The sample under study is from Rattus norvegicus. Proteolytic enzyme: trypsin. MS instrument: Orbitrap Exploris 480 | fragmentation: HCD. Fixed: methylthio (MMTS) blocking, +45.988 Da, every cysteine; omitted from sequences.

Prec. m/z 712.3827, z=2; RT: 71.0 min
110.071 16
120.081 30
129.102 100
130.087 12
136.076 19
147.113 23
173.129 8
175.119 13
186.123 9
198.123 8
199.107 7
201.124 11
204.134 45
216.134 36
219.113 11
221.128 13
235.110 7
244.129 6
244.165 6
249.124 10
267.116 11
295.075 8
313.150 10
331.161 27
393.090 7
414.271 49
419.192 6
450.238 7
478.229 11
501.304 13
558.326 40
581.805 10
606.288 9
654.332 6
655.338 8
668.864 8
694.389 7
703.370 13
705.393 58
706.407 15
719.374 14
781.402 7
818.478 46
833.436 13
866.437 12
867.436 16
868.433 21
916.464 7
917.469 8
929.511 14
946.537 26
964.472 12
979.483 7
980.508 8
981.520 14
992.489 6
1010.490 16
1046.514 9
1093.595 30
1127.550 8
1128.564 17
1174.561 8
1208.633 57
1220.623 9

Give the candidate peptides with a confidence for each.
SKDFQLFGSPLGK (99%)

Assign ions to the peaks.
- y1, 147.113
- y2, 204.134
- y4, 414.271
- y5, 501.304
- y6, 558.326
- y7, 705.393
- y8, 818.478
- y9, 946.537
- y10, 1093.595
- y11, 1208.633
- y12^2, 668.864
- b2, 216.134
- b3, 331.161
- b4, 478.229
- b5, 606.288
- b6, 719.374
- b7, 866.437
- b9, 1010.490
- b11, 1220.623
- y1-18, 129.102
- y1-17, 130.087
- y2-18, 186.123
- y9-17, 929.511
- b2-18, 198.123
- b2-17, 199.107
- b3-18, 313.150
- b9-18, 992.489
- a4, 450.238
- int(KD), 244.129
- Imm-F, 120.081

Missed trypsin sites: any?
Yes: after K2 (1 in all).

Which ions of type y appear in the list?
y1, y2, y4, y5, y6, y7, y8, y9, y10, y11 and y12.